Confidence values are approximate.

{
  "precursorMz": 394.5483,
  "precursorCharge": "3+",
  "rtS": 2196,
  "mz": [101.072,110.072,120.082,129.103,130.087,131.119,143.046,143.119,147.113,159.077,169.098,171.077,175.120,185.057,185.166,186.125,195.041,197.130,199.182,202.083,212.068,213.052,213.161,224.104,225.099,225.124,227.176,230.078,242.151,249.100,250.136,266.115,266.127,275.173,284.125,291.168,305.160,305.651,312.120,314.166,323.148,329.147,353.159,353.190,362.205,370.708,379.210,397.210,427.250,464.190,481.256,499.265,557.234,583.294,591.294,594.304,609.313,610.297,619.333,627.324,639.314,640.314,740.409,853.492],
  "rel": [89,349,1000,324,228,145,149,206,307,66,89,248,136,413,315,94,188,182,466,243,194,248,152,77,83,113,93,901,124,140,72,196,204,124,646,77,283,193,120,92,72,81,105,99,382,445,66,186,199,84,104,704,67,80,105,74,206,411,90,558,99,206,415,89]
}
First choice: DNVLIQHSGAK
Confidence: 99%
Modified residues: none | Intensity explained: 63% | Cleavages seen: 8 of 10 | Protein match: Rho guanine nucleotide exchange factor 10-like protein (ARHGEF10L, Q9HCE6) | Observed mass: 1180.623 Da | Residues whose order the peaks leave open: D1-N2, G9-A10
What each peak is:
mz,ion
147.113,y1+
275.173,y3+
362.205,y4+
499.265,y5+
250.136,y5++
627.324,y6+
314.166,y6++
740.409,y7+
370.708,y7++
853.492,y8+
427.250,y8++
230.078,b2+
329.147,b3+
129.103,y1-H2O+
130.087,y1-NH3+
481.256,y5-H2O+
609.313,y6-H2O+
610.297,y6-NH3+
305.160,y6-H2O++
305.651,y6-NH3++
212.068,b2-H2O+
213.052,b2-NH3+
312.120,b3-NH3+
202.083,a2+
185.166,internal VL-CO
199.182,internal LI-CO
213.161,internal VL
225.099,internal HS
227.176,internal LI
242.151,internal IQ
266.127,internal QH
353.159,internal QHS
379.210,internal IQH
101.072,Imm-Q
110.072,Imm-H

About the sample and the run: The analysed material came from Homo sapiens. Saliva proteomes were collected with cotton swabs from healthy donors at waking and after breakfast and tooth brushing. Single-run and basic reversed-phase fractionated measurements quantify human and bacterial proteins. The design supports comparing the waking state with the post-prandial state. Proteins were cut into peptides with trypsin. Frag. method: HCD.